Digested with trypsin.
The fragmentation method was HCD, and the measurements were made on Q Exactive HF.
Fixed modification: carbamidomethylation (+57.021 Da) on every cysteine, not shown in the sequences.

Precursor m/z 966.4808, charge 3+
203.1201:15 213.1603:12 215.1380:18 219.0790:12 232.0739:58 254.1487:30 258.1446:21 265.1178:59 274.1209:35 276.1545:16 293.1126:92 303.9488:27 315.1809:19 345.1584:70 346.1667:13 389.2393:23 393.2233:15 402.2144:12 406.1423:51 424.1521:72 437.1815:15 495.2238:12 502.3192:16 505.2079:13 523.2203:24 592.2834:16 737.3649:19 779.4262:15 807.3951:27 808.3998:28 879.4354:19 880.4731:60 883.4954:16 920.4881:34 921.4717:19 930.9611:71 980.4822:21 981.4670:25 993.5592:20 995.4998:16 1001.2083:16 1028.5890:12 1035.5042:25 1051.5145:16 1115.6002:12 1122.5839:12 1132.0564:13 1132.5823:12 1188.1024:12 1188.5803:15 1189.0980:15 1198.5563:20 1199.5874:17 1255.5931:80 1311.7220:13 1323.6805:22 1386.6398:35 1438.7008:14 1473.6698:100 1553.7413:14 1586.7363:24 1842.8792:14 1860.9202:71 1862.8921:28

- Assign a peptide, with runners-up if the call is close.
  - EYMVISWKPPLDDGGSEITNYIIEK | 99%

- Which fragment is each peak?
  y2 276.1545, y3 389.2393, y4 502.3192, y6 779.4262, y7 880.4731, y8 993.5592, y12 1323.6805, y13 1438.7008, y14 1553.7413, y17 1860.9202, y17 2+ 930.9611, y21 2+ 1188.1024, b2 293.1126, b3 424.1521, b4 523.2203, b21 2+ 1198.5563, y2-H2O 258.1446, b3-H2O 406.1423, b4-H2O 505.2079, a2 265.1178, a4 495.2238, VI internal 213.1603, IT internal 215.1380, WK internal 315.1809, SWK internal 402.2144
Probable second peptide in the scan: ACLISMGYDLGEVEFAR, charge 2, m/z 965.96; its peaks: b2 232.0739, b3 345.1584, y3 393.2233, y7 807.3951, y9 1035.5042, y11 1255.5931, y12 1386.6398, y13 1473.6698, y14 1586.7363